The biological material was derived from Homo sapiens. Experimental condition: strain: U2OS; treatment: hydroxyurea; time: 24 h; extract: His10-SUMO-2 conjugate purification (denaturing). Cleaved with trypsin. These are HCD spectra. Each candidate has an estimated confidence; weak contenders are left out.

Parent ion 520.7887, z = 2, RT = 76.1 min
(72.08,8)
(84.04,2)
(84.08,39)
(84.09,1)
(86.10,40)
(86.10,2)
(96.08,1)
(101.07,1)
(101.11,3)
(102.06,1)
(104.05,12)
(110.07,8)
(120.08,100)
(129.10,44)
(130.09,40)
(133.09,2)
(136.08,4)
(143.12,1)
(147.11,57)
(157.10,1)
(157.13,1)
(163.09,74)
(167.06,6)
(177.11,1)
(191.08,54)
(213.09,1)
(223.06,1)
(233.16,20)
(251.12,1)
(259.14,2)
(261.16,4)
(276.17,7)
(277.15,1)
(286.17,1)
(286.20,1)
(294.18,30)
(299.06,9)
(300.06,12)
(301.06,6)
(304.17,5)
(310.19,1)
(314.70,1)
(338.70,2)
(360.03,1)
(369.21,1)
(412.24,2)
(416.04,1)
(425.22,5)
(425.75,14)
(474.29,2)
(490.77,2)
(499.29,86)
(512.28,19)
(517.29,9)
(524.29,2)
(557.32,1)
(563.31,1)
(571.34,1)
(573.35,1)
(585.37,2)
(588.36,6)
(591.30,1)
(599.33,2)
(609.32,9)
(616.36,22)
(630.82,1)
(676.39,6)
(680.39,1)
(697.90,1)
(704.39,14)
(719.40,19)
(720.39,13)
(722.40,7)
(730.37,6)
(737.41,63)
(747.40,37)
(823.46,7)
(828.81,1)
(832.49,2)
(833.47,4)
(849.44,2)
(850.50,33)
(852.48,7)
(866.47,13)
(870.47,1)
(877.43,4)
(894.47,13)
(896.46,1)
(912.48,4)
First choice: [+43.0058]-FLGRVMFK
Confidence: confident
Mods: carbamylation on the N-terminus; Elemental formula: C49H77N13O10S; Precursor mass error: -0.8 ppm; Cleavages seen: 7 of 7; Species: Homo sapiens; Neutral mass: 1039.563 Da
Peak annotations: 147.11 = y1+ | 294.18 = y2+ | 425.22 = y3+ | 524.29 = y4+ | 680.39 = y5+ | 737.41 = y6+ | 369.21 = y6++ | 850.50 = y7+ | 425.75 = y7++ | 191.08 = b1+ | 304.17 = b2+ | 517.29 = b4+ | 259.14 = b4++ | 616.36 = b5+ | 747.40 = b6+ | 894.47 = b7+ | 129.10 = y1-H2O+ | 130.09 = y1-NH3+ | 277.15 = y2-NH3+ | 720.39 = y6-NH3+ | 833.47 = y7-NH3+ | 599.33 = b5-NH3+ | 730.37 = b6-NH3+ | 877.43 = b7-NH3+ | 163.09 = a1+ | 276.17 = a2+ | 588.36 = a5+ | 719.40 = a6+ | 866.47 = a7+ | 512.28 = precursor-NH3++ | 72.08 = immonium V | 84.08 = immonium K-NH3 | 86.10 = immonium L/I | 101.11 = immonium K | 104.05 = immonium M | 120.08 = immonium F